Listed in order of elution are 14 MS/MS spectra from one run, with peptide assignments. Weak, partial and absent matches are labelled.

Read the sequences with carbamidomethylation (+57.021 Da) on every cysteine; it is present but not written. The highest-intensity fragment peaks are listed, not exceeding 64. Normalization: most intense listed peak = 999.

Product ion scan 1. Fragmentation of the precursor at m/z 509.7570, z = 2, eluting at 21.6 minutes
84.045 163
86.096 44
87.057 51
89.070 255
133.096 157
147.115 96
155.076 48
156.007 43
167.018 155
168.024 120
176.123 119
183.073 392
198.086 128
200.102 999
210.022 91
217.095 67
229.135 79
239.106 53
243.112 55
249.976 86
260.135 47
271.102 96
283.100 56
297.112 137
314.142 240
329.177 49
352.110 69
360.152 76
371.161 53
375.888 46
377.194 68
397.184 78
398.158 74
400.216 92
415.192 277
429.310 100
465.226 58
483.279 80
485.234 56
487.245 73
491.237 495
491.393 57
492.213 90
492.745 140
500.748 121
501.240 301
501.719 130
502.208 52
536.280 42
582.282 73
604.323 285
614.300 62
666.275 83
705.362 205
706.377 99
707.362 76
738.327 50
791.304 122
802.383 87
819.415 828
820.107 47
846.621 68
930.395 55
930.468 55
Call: AQNTINMAR
Probability: 99%
Ion assignments: 377.194 y(3) | 491.237 y(4) | 604.323 y(5) | 705.362 y(6) | 819.415 y(7) | 200.102 b(2) | 314.142 b(3) | 415.192 b(4) | 802.383 y(7)-NH3 | 465.226 y(8)-H2O²⁺ | 183.073 b(2)-NH3 | 297.112 b(3)-NH3 | 397.184 b(4)-H2O | 398.158 b(4)-NH3 | 500.748 precursor-H2O²⁺ | 501.240 precursor-NH3²⁺ | 329.177 int NTI | 84.045 Q-NH3 immonium | 86.096 L/I immonium

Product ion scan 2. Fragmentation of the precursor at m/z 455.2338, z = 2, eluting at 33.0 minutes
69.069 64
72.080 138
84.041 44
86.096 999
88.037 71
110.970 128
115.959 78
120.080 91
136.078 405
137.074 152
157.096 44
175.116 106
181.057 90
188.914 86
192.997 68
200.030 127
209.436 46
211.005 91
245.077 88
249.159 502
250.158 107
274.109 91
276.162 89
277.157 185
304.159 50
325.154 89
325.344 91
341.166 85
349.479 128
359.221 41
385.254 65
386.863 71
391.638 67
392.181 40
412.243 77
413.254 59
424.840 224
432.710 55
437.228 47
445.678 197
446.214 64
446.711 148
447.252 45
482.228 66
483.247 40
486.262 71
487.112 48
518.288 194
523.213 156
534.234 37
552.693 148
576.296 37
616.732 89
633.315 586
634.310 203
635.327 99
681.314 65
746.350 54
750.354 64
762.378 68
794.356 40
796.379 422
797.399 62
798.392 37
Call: IYDELTR
Probability: 90%
Ion assignments: 175.116 y(1) | 276.162 y(2) | 518.288 y(4) | 633.315 y(5) | 796.379 y(6) | 277.157 b(2) | 392.181 b(3) | 634.310 b(5) | 249.159 a(2) | 245.077 int DE | 86.096 L/I immonium | 88.037 D immonium | 136.078 Y immonium

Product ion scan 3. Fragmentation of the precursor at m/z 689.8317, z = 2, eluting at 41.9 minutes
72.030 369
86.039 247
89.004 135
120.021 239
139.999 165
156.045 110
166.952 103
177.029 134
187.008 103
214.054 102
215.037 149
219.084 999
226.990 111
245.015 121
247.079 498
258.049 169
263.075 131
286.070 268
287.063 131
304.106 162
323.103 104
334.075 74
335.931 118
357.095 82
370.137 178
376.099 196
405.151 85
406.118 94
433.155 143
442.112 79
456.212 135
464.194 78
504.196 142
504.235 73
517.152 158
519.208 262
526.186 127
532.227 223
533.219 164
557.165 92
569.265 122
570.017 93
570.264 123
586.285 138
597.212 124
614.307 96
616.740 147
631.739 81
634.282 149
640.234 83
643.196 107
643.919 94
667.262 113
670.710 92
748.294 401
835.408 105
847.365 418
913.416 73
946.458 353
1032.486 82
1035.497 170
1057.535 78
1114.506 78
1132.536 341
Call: VFGEVVNDAGSER
Probability: 90%
Ion assignments: 634.282 y(6) | 946.458 y(9) | 1132.536 y(11) | 1114.506 y(11)-H2O

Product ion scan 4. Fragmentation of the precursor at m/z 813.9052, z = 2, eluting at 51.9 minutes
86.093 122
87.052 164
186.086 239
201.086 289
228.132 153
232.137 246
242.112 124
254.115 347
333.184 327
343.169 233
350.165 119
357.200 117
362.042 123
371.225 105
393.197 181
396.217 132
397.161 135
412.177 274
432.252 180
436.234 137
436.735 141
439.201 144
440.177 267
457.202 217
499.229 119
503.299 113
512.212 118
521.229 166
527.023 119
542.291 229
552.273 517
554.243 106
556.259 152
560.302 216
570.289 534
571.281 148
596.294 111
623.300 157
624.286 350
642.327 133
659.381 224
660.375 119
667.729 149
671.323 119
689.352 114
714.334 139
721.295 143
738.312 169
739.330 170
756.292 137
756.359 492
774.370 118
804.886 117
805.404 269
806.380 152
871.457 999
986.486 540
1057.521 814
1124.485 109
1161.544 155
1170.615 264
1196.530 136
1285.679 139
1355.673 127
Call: EAAANLADPDVGAVTGR
Probability: 99%
Ion assignments: 232.137 y(2) | 333.184 y(3) | 432.252 y(4) | 503.299 y(5) | 659.381 y(7) | 871.457 y(9) | 436.234 y(9)²⁺ | 986.486 y(10) | 1057.521 y(11) | 1170.615 y(12) | 1355.673 y(14) | 201.086 b(2) | 457.202 b(5) | 570.289 b(6) | 756.359 b(8) | 254.115 b(3)-H2O | 439.201 b(5)-H2O | 440.177 b(5)-NH3 | 552.273 b(6)-H2O | 739.330 b(8)-NH3 | 542.291 a(6) | 805.404 precursor-NH3²⁺ | 186.086 int AN | 228.132 int NL | 436.735 y(9)²⁺ M+1

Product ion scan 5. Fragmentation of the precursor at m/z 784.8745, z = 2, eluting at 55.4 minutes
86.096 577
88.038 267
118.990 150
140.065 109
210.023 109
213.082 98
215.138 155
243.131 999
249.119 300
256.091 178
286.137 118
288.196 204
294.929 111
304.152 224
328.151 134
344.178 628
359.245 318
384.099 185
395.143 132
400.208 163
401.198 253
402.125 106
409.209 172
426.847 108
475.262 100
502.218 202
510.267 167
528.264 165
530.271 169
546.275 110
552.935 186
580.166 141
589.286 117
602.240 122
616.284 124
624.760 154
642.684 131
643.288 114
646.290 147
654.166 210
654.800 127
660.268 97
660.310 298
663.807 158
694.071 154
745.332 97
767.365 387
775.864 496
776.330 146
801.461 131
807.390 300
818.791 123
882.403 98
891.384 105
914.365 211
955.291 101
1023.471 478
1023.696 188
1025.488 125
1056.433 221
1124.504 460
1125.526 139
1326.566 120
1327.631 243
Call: IETTTSEFADDALR
Probability: 99%
Ion assignments: 288.196 y(2) | 359.245 y(3) | 589.286 y(5) | 807.390 y(7) | 1023.471 y(9) | 1124.504 y(10) | 663.807 y(12)²⁺ | 243.131 b(2) | 344.178 b(3) | 546.275 b(5) | 643.288 y(6)-NH3 | 654.800 y(12)-H2O²⁺ | 528.264 b(5)-H2O | 891.384 b(8)-H2O | 215.138 a(2) | 775.864 precursor-H2O²⁺ | 86.096 L/I immonium | 88.038 D immonium

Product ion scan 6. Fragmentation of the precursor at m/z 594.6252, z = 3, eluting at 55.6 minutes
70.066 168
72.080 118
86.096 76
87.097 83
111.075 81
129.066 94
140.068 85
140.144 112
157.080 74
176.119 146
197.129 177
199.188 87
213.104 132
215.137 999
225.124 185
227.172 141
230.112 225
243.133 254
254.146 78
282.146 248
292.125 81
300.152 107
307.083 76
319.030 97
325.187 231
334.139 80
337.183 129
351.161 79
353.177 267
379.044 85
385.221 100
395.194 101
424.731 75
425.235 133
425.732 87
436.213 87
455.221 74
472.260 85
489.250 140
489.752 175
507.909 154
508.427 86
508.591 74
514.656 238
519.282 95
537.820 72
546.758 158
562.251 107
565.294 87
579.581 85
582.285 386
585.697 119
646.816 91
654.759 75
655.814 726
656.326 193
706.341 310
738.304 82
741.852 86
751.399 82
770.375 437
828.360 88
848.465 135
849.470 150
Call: ELGATFADEPEKVYGR
Probability: 99%
Ion assignments: 395.194 y(3) | 751.399 y(6) | 848.465 y(7) | 424.731 y(7)²⁺ | 489.250 y(8)²⁺ | 546.758 y(9)²⁺ | 582.285 y(10)²⁺ | 655.814 y(11)²⁺ | 706.341 y(12)²⁺ | 741.852 y(13)²⁺ | 770.375 y(14)²⁺ | 243.133 b(2) | 300.152 b(3) | 646.816 y(11)-H2O²⁺ | 225.124 b(2)-H2O | 282.146 b(3)-H2O | 353.177 b(4)-H2O | 215.137 a(2) | 129.066 int GA | 230.112 int GAT | 334.139 int FAD | 70.066 P immonium | 72.080 V immonium | 86.096 L/I immonium

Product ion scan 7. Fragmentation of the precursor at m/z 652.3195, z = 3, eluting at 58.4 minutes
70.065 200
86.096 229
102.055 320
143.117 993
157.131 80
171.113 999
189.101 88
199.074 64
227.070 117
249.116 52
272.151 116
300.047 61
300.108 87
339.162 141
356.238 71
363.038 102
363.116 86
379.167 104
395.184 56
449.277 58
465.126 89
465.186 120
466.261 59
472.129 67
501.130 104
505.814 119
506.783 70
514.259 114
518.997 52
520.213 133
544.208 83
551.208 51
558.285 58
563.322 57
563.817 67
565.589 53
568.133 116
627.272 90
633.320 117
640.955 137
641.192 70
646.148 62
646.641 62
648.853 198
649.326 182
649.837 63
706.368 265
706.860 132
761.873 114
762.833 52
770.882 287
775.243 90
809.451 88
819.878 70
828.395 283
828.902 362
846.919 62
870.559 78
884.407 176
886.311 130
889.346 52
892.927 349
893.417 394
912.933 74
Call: GLEDEDGNDIADVAIRPR
Probability: 90%
Ion assignments: 356.238 y(6)²⁺ | 505.814 y(9)²⁺ | 563.322 y(10)²⁺ | 648.853 y(12)²⁺ | 706.368 y(13)²⁺ | 770.882 y(14)²⁺ | 828.395 y(15)²⁺ | 892.927 y(16)²⁺ | 171.113 b(2) | 809.451 y(7)-NH3 | 761.873 y(14)-H2O²⁺ | 819.878 y(15)-NH3²⁺ | 884.407 y(16)-NH3²⁺ | 143.117 a(2) | 646.641 precursor-NH3³⁺ | 70.065 P immonium | 86.096 L/I immonium | 102.055 E immonium | 828.902 y(15)²⁺ M+1

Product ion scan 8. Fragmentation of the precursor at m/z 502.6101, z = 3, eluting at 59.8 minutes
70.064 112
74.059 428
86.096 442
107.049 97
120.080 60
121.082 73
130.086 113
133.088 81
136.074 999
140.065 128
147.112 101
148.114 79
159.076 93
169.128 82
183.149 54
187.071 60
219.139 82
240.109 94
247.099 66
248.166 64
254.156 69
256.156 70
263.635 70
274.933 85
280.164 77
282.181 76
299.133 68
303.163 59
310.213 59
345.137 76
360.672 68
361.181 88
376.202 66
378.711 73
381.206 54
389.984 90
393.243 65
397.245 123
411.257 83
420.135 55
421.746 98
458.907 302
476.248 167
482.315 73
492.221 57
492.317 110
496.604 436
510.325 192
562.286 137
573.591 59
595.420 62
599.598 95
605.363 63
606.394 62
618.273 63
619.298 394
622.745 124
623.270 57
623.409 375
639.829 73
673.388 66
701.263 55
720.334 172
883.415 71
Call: LPVTVIYTGEGQTK
Probability: 99%
Ion assignments: 147.112 y(1) | 74.059 y(1)²⁺ | 562.286 y(5) | 619.298 y(6) | 360.672 y(7)²⁺ | 883.415 y(8) | 310.213 b(3) | 411.257 b(4) | 510.325 b(5) | 623.409 b(6) | 130.086 y(1)-NH3 | 639.829 y(12)-NH3²⁺ | 393.243 b(4)-H2O | 492.317 b(5)-H2O | 183.149 a(2) | 496.604 precursor-H2O³⁺ | 159.076 int TG | 187.071 int GE | 345.137 int TGEG | 397.245 int PVTV | 673.388 int PVTVIY | 70.064 P immonium | 86.096 L/I immonium | 136.074 Y immonium

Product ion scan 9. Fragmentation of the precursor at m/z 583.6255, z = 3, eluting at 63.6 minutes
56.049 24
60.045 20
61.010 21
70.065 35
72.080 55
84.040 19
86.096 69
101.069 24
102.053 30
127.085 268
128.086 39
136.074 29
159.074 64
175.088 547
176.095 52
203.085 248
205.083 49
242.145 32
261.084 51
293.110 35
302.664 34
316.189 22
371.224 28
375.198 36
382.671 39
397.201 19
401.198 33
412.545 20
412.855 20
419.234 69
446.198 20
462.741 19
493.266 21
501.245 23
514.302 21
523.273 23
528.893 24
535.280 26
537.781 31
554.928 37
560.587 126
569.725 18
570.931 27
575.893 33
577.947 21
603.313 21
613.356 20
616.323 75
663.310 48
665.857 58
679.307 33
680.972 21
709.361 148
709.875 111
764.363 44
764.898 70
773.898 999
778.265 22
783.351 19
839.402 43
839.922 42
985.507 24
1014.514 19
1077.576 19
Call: AMESVRPTITEDLMR
Probability: 90%
Ion assignments: 419.234 y(3) | 663.310 y(5) | 764.363 y(6) | 616.323 y(10)²⁺ | 665.857 y(11)²⁺ | 709.361 y(12)²⁺ | 773.898 y(13)²⁺ | 839.402 y(14)²⁺ | 203.085 b(2) | 985.507 b(9) | 493.266 b(9)²⁺ | 764.898 y(13)-H2O²⁺ | 535.280 b(10)-NH3²⁺ | 175.088 a(2) | 577.947 precursor-NH3³⁺ | 70.065 P immonium | 72.080 V immonium | 86.096 L/I immonium | 102.053 E immonium

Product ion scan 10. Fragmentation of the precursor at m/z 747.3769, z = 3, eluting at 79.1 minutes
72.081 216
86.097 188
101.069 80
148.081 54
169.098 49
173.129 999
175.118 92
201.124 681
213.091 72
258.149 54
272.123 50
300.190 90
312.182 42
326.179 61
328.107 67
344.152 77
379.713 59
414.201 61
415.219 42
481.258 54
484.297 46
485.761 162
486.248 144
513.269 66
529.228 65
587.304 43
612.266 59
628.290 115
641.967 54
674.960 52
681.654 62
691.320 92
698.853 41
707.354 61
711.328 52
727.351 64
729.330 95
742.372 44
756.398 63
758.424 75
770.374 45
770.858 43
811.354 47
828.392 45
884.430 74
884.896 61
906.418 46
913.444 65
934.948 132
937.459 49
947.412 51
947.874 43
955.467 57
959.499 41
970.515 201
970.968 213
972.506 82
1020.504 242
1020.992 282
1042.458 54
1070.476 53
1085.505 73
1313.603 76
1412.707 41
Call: TVVDGEQVVDLDPDIGYLHR
Probability: 90%
Ion assignments: 175.118 y(1) | 312.182 y(2) | 758.424 y(6) | 379.713 y(6)²⁺ | 970.515 y(8) | 485.761 y(8)²⁺ | 1412.707 y(12) | 756.398 y(13)²⁺ | 913.444 y(16)²⁺ | 970.968 y(17)²⁺ | 1020.504 y(18)²⁺ | 201.124 b(2) | 300.190 b(3) | 415.219 b(4) | 729.330 b(7) | 148.081 y(2)-NH3²⁺ | 711.328 b(7)-H2O | 173.129 a(2) | 272.123 int VDG | 72.081 V immonium | 86.097 L/I immonium | 101.069 Q immonium

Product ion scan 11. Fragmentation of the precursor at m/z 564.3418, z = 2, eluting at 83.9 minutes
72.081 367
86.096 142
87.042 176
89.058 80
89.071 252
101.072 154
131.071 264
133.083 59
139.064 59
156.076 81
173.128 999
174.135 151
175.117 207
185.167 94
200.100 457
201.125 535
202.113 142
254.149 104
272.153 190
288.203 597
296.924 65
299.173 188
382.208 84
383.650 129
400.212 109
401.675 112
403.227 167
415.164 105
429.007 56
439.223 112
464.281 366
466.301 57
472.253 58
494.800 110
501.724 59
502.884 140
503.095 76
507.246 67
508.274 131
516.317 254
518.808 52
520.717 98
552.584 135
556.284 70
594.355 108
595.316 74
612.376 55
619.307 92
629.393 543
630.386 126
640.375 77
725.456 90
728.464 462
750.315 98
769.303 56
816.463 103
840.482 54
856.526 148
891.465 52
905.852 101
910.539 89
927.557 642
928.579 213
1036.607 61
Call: TVAQVLLDLR
Probability: 99%
Ion assignments: 175.117 y(1) | 288.203 y(2) | 403.227 y(3) | 516.317 y(4) | 629.393 y(5) | 728.464 y(6) | 856.526 y(7) | 927.557 y(8) | 464.281 y(8)²⁺ | 201.125 b(2) | 400.212 b(4) | 612.376 b(6) | 725.456 b(7) | 840.482 b(8) | 910.539 y(8)-NH3 | 254.149 b(3)-H2O | 382.208 b(4)-H2O | 594.355 b(6)-H2O | 173.128 a(2) | 299.173 int VAQ | 72.081 V immonium | 86.096 L/I immonium | 101.072 Q immonium

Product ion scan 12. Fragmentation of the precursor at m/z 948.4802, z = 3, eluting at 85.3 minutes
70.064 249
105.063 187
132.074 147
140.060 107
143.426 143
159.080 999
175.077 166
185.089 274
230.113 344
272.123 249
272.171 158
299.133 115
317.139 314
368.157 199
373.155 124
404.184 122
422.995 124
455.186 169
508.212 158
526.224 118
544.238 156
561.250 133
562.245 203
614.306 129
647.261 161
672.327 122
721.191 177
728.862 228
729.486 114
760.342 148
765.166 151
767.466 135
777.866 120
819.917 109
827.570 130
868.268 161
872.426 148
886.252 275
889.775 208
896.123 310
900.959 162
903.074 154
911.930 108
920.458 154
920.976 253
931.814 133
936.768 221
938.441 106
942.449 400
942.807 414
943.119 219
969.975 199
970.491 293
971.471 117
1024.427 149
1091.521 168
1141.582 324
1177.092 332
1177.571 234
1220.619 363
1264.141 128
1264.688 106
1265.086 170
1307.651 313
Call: TGASSSATELVEGVVLDKEPINENMPR
Probability: 90%
Ion assignments: 272.171 y(2) | 760.342 y(6) | 970.491 y(8) | 614.306 y(10)²⁺ | 920.458 y(16)²⁺ | 1141.582 y(20)²⁺ | 1177.092 y(21)²⁺ | 1220.619 y(22)²⁺ | 1264.141 y(23)²⁺ | 1307.651 y(24)²⁺ | 230.113 b(3) | 404.184 b(5) | 562.245 b(7) | 299.133 b(4)-H2O | 544.238 b(7)-H2O | 942.807 precursor-NH3³⁺ | 70.064 P immonium

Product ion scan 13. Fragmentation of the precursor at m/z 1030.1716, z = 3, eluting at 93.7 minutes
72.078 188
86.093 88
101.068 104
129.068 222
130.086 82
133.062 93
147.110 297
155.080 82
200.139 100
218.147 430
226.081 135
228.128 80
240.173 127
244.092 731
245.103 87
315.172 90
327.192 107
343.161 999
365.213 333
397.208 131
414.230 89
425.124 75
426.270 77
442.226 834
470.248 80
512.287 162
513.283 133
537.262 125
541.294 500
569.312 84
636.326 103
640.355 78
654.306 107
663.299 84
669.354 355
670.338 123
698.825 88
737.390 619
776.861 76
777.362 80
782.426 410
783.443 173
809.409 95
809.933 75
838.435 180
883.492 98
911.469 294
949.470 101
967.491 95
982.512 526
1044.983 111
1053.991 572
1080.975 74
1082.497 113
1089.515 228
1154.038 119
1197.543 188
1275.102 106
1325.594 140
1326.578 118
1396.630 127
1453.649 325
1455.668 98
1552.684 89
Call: DQVVVQIEAPGLEGTVGAQDDETPQFFAK
Probability: 99%
Ion assignments: 147.110 y(1) | 218.147 y(2) | 365.213 y(3) | 512.287 y(4) | 640.355 y(5) | 737.390 y(6) | 838.435 y(7) | 967.491 y(8) | 1082.497 y(9) | 1197.543 y(10) | 1325.594 y(11) | 663.299 y(11)²⁺ | 1396.630 y(12) | 698.825 y(12)²⁺ | 1453.649 y(13) | 776.861 y(14)²⁺ | 1053.991 y(20)²⁺ | 1089.515 y(21)²⁺ | 1154.038 y(22)²⁺ | 244.092 b(2) | 343.161 b(3) | 442.226 b(4) | 541.294 b(5) | 669.354 b(6) | 782.426 b(7) | 911.469 b(8) | 982.512 b(9) | 130.086 y(1)-NH3 | 200.139 y(2)-H2O | 949.470 y(8)-H2O | 654.306 y(11)-H2O²⁺ | 1044.983 y(20)-H2O²⁺ | 226.081 b(2)-H2O | 315.172 a(3) | 414.230 a(4) | 155.080 int PG | 397.208 int PGLE | 426.270 int QVVV | 72.078 V immonium | 86.093 L/I immonium | 777.362 y(14)²⁺ M+1

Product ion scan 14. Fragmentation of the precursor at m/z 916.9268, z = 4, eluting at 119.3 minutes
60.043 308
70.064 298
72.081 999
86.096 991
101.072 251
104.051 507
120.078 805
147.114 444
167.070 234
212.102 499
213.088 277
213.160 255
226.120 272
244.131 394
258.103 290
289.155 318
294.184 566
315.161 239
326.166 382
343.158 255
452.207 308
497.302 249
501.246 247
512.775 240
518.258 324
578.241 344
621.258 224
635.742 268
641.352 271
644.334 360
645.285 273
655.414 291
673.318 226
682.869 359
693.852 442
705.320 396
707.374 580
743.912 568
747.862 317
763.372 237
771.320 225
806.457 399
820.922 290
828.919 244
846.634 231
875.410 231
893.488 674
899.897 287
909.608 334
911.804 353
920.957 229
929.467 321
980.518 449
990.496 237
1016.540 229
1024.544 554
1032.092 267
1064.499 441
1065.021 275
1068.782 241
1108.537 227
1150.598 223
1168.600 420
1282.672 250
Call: LFEQLMTAGTGVSDSPSMGDFPDLGSMSLQTAVFK
Probability: 60%
Ion assignments: 147.114 y(1) | 294.184 y(2) | 1024.544 y(9) | 512.775 y(9)²⁺ | 1168.600 y(11) | 641.352 y(12)²⁺ | 820.922 y(15)²⁺ | 1064.499 y(20)²⁺ | 518.258 b(4) | 1150.598 y(11)-H2O | 60.043 S immonium | 70.064 P immonium | 72.081 V immonium | 86.096 L/I immonium | 104.051 M immonium | 120.078 F immonium

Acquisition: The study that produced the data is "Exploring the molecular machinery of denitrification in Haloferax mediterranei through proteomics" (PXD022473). Material from Haloferax mediterranei ATCC 33500 was analysed. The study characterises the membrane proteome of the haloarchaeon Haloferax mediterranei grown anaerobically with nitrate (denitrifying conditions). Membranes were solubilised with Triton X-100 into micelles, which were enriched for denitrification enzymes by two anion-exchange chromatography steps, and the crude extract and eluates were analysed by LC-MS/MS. Experimental condition: strain: R-4 (ATCC 33500); material: membrane fraction (detergent micelles); genotype: wild type; treatment: anaerobic with 50 mM nitrate (denitrifying); time: 6 days anaerobic incubation; medium: 20% salt water with 0.5% yeast extract; extract: Triton X-100 solubilised membrane proteins; method: reversed-phase peptide LC, positive ESI QTOF, Auto MS/MS. Proteolysis was carried out with trypsin. Tandem mass spectra were obtained by CID.